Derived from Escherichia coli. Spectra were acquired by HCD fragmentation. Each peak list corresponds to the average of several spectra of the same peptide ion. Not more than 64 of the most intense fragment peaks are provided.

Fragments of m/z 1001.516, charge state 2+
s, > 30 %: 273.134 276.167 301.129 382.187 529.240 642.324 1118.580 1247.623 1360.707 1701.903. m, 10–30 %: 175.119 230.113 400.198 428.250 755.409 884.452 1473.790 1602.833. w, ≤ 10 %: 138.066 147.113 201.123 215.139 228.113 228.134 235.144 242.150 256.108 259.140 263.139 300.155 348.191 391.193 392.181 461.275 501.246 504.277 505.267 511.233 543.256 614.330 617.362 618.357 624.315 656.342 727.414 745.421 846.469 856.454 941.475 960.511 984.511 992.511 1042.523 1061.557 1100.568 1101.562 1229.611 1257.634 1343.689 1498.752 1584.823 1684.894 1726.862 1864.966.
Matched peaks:
y1: 175.119
y2: 276.167
y3: 391.193
y4: 504.277
y5: 617.362
y6: 745.421
y7: 846.469
y8: 960.511
y9: 1061.557
y10: 1118.580
y11: 1247.623
y11++: 624.315
y12: 1360.707
y13: 1473.790
y14: 1602.833
y15: 1701.903
y16: 1864.966
b2: 301.129
b3: 400.198
b4: 529.240
b5: 642.324
b6: 755.409
b7: 884.452
b8: 941.475
b9: 1042.523
b13: 1498.752
b15: 1726.862
y2-NH3: 259.140
y6-H2O: 727.414
y10-H2O: 1100.568
y10-NH3: 1101.562
y11-H2O: 1229.611
y12-NH3: 1343.689
y14-H2O: 1584.823
b3-H2O: 382.187
b4-H2O: 511.233
a2: 273.134
a4: 501.246
a5: 614.330
a7: 856.454
parent-H2O++: 992.511
internal-TQ: 230.113
internal-YV-CO: 235.144
internal-QL: 242.150
internal-YV: 263.139
internal-LEG: 300.155
internal-YVE: 392.181
internal-YVEL: 505.267
y5 iso1: 618.357
Best match: HYVELLEGTNTQLLDTR
Match probability: 99%
Modifications: none; Cleavages seen: 16 of 16; Source protein: Nicotinate-nucleotide pyrophosphorylase [carboxylating] (nadC, P30011); Location: 137-153; Residues whose order the peaks leave open: none